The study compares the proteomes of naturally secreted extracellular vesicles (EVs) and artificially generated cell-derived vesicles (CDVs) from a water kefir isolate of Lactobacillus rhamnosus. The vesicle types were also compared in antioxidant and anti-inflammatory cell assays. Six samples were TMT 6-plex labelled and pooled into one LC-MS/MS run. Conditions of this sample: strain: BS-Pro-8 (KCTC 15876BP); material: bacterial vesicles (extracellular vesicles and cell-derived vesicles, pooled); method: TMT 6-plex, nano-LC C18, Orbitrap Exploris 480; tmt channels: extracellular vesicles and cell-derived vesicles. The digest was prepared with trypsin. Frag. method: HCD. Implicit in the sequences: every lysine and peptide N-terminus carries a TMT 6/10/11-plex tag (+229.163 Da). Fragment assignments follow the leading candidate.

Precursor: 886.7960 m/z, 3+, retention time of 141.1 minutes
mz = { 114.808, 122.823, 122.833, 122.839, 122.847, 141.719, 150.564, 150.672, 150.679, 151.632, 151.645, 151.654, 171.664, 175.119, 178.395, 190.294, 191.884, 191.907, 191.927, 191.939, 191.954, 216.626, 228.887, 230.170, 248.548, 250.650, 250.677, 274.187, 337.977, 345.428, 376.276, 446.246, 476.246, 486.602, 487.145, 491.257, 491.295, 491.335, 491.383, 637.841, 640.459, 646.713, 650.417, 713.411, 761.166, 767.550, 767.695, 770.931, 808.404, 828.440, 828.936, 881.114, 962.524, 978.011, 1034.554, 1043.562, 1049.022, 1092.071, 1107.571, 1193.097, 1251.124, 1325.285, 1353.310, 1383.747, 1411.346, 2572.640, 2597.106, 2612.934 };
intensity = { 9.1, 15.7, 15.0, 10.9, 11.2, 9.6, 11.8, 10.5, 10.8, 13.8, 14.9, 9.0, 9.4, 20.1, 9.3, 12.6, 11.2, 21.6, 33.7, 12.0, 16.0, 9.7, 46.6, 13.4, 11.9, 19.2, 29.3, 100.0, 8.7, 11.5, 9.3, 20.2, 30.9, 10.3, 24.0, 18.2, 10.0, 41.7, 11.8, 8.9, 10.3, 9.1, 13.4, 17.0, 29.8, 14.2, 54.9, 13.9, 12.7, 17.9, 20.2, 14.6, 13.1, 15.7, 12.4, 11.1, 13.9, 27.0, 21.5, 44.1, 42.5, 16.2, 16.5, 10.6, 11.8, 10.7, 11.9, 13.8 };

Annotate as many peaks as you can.
y1+ at 175.119, tag ion at 230.170, y2+ at 274.187, b2+ at 446.246, y4+ at 476.246, b8++ at 713.411, b9++ at 770.931, b5+ at 808.404, b10++ at 828.440, b10++ isotope at 828.936, p-NH3+++ at 881.114, b13++ at 978.011, b14++ at 1034.554, b15++ at 1092.071, b17++ at 1193.097

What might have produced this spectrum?
TDYQAFIKDDLADLDSDVR (prob. 99%)

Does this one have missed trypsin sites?
1 altogether: after K8.